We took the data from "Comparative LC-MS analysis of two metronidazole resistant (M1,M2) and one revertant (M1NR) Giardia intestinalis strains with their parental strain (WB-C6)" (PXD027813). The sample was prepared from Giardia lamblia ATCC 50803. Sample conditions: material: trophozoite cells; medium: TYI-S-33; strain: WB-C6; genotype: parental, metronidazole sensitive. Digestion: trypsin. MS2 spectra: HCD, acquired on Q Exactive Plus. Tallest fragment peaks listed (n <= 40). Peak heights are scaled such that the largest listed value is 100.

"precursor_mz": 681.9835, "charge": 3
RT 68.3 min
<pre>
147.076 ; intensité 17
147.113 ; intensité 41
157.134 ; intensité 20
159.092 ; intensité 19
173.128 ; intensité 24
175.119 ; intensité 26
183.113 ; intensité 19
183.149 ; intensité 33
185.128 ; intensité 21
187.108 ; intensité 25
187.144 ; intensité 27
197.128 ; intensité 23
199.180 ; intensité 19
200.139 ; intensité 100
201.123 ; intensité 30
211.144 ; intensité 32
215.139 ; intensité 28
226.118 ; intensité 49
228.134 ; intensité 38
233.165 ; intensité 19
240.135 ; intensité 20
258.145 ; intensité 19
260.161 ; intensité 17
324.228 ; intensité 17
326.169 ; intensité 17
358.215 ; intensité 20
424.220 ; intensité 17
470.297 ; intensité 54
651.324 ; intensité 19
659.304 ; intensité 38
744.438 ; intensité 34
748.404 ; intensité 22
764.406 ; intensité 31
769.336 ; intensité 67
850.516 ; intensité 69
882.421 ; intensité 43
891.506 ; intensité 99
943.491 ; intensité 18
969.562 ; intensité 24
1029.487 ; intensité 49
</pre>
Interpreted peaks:
147.076 → y2-NH3 2+
147.113 → y1
173.128 → a2
183.113 → b2-H2O
201.123 → b2
424.220 → y3
659.304 → b7
769.336 → y6
882.421 → y7
1029.487 → y8
Top hit: ISADSGQPC(+57.02)VFLSEENYK
Estimated probability: 60%
Other contenders: VSAESGQPC(+57.02)VFLSEENYK [30%]
Observed mass: 2042.929 Da